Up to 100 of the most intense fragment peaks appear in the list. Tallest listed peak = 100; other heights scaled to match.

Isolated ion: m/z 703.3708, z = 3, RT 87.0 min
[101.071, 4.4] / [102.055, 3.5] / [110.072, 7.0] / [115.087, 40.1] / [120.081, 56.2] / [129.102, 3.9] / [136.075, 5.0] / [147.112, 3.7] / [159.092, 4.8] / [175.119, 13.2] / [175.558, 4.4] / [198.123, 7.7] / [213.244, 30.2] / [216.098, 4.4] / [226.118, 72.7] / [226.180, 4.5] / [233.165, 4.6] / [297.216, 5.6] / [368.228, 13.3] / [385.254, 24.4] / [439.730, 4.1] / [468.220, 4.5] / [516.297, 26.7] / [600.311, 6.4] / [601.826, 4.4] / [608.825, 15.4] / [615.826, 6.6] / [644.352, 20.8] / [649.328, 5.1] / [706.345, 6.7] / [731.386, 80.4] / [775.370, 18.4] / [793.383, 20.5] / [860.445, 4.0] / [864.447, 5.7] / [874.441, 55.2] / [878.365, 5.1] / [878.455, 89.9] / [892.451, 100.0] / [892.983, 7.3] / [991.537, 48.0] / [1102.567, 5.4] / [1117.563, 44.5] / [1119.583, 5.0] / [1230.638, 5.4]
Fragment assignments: 101.071 -> Q immonium | 110.072 -> H immonium | 120.081 -> F immonium | 175.119 -> y(1) | 198.123 -> int(PQ-CO) | 216.098 -> int(SQ) | 226.118 -> int(PQ) | 368.228 -> y(3)-NH3 | 385.254 -> y(3) | 439.730 -> y(7) 2+ | 516.297 -> y(4) | 600.311 -> y(10)-NH3 2+ | 608.825 -> y(10) 2+ | 615.826 -> b(12) 2+ | 644.352 -> y(5) | 649.328 -> b(6) | 706.345 -> b(7) | 731.386 -> y(6) | 775.370 -> b(8)-H2O | 793.383 -> b(8) | 860.445 -> y(7)-H2O | 874.441 -> b(9)-H2O | 878.455 -> y(7) | 892.451 -> b(9) | 991.537 -> y(8) | 1102.567 -> y(9)-NH3 | 1117.563 -> b(11) | 1119.583 -> y(9) | 1230.638 -> b(12)
Leading candidate: [-17.0265]-QTLVSHGSVPQLFSQMPIR
Confidence: very strong
Elemental formula: C94H150N26O27S | Theoretical neutral mass: 2107.0884 Da | Precursor error: +1.0 ppm | Matched intensity: 85% | Bonds covered: 12 of 18 | Precursor neutral mass: 2107.091 Da | Order not shown by the fragments: Q1-H6, P17-I18

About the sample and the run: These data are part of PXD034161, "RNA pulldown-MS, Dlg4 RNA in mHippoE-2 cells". Source organism: Mus musculus. Experimental condition: strain: mHippoE-2; material: hippocampal cell line lysate; extract: RNA pulldown, streptavidin-agarose, biotin elution. Protease: trypsin. The instrument used was Q Exactive HF.